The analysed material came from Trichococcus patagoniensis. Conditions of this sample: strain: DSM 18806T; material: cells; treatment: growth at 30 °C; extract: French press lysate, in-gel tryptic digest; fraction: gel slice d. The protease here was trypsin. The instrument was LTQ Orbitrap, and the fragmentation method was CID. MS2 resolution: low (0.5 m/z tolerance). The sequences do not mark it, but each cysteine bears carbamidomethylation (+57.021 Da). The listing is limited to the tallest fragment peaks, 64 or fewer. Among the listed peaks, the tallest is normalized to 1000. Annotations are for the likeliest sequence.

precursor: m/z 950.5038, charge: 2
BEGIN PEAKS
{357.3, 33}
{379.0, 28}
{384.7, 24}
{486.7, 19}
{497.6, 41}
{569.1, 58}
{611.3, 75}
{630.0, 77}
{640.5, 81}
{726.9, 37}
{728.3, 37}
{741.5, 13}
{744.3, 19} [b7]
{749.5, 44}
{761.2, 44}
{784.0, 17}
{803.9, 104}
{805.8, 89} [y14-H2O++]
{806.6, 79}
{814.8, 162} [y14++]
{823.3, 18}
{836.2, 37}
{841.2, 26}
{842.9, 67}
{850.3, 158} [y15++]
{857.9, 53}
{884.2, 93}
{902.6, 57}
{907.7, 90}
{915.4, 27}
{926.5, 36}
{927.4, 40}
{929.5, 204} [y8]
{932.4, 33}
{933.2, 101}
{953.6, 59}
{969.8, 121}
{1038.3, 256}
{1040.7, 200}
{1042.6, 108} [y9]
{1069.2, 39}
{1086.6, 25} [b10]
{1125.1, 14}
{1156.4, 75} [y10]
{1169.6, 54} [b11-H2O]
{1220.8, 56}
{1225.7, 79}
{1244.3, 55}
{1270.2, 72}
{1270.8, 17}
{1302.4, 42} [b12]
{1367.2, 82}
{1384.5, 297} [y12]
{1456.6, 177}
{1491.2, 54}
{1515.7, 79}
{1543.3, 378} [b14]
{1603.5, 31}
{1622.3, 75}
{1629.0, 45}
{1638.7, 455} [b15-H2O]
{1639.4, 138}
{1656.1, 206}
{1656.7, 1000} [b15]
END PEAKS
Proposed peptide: TVALMNNNIDTDQIIPK
Est. probability: 90%
Other candidates: -
Modified residues: none | Elemental formula: C81H138N22O28S | Calculated mass: 1898.9772 Da | Explained intensity: 48% | Cleavages seen: 10 of 16 | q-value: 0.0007 | Taxon: Trichococcus patagoniensis | Neutral mass: 1898.993 Da | Residues the ladder does not order: T1-V2, L4-M5, T11-D12, Q13-I14, P16-K17